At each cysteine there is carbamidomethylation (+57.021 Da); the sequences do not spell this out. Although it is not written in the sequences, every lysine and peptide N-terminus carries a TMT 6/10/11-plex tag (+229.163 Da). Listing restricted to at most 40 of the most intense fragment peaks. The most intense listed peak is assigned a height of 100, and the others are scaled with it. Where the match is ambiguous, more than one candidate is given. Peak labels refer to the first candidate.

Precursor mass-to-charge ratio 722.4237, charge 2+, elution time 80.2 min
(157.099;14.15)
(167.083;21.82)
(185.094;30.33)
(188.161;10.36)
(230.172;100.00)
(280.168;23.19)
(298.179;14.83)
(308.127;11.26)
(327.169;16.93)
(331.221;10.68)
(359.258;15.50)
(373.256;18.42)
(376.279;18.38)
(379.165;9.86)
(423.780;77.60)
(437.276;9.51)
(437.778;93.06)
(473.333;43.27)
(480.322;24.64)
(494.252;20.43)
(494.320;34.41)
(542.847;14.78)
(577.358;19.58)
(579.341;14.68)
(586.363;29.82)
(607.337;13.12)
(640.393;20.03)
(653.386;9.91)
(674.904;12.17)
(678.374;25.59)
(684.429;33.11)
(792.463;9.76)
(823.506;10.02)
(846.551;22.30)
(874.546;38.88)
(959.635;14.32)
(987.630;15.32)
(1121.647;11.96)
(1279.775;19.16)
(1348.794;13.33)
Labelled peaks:
- 376.279: y(1) +K
- 653.386: y(3) +YN
- 331.221: b(1) +T
- 494.252: b(2) +M[Dioxidation]
- 607.337: b(3) +L
- 678.374: b(4) +A
- 579.341: a(3)
- 230.172: whole tag
Peptide call: TM[Dioxidation]LAIYNK
Probability: 0.40
Precursor neutral mass: 1442.833 Da

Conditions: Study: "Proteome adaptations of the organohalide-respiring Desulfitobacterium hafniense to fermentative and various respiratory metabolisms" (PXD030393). The sample material stems from Desulfitobacterium hafniense DCB-2. The sample: strain: DCB-2; material: cells; extract: OFF-Gel peptide fraction; fraction: 12. The enzyme used for digestion was trypsin. Measured on Orbitrap Fusion Lumos (HCD).